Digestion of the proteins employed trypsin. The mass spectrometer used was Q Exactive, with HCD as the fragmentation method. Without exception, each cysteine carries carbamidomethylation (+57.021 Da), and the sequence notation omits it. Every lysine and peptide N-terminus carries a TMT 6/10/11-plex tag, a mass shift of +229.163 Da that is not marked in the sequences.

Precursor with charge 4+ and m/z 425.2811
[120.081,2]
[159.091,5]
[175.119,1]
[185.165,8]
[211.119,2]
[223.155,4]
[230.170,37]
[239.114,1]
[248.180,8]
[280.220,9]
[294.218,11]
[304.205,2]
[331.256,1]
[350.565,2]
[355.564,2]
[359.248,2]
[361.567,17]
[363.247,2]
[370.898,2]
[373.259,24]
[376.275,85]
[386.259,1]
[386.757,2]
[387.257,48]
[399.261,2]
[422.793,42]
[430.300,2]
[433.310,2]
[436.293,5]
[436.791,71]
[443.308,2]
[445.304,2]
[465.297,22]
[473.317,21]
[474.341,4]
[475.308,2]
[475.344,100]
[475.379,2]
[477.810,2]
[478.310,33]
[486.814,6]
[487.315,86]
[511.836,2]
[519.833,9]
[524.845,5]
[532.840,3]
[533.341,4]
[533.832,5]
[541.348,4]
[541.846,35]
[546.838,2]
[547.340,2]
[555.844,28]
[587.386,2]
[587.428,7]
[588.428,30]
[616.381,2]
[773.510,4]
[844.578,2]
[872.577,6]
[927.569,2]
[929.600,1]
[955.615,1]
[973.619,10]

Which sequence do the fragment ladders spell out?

The precursor has m/z 425.2811 and charge 4+, which gives a neutral mass of 1697.095 Da.

The y series is read from the C-terminus and starts from water plus a proton (19.018):
y1 376.275: +357.257 = K(+229.16)
y2 475.344: +99.069 = V
y3 588.428: +113.084 = L/I
Step from the last y ion to MH+: 1109.67 = a gap of unknown composition

b ions: N-terminus first, starting mass one proton (1.007):
b1 587.428: +586.421 = K(+229.16) with the terminal +229.16
b2 773.510: +186.082 = W
b3 872.577: +99.067 = V
b4 973.619: +101.042 = T

Joining the ladders at b 973.619 and y 588.428: 137.06 = H

The matched sequence, KWVTHLVK, has a theoretical mass of 1697.096 Da. The masses do not tell L from I, so that choice is not read from the ladders.

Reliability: 99%
Interpreted peaks: {"imm W": 159.091, "TH-CO internal": 211.119, "intact tag": 230.170, "TH internal": 239.114, "b1++": 294.218, "y1-NH3": 359.248, "y4++": 363.247, "b5+++": 370.898, "y1": 376.275, "b2++": 387.257, "b3++": 436.791, "y2": 475.344, "b4-H2O++": 478.310, "b4++": 487.315, "b5-H2O++": 546.838, "b5-H2O++ iso1": 547.340, "b5++": 555.844, "b1": 587.428, "y3": 588.428, "b2": 773.510, "a3": 844.578, "b3": 872.577, "b4-H2O": 955.615, "b4": 973.619}